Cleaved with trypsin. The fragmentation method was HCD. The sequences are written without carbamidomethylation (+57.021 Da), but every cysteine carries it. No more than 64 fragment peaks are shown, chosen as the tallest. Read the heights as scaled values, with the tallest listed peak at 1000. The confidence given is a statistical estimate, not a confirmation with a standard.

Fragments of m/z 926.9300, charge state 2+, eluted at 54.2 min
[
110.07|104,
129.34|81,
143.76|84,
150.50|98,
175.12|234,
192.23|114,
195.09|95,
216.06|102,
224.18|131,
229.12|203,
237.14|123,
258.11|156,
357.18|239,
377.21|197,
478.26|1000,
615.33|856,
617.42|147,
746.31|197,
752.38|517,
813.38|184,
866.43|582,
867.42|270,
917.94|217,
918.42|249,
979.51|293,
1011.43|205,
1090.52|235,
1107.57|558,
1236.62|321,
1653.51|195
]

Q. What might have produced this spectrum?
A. LDQEMEQLNHHTTTR
Probability correct: 90%
Close rivals: none found

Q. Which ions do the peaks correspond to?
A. 110.07: immonium H | 175.12: y1 | 229.12: b2 | 258.11: QE internal | 357.18: b3 | 377.21: y3 | 478.26: y4 | 615.33: y5 | 746.31: b6 | 752.38: y6 | 866.43: y7 | 917.94: prec-H2O++ | 918.42: prec-NH3++ | 979.51: y8 | 1107.57: y9 | 1236.62: y10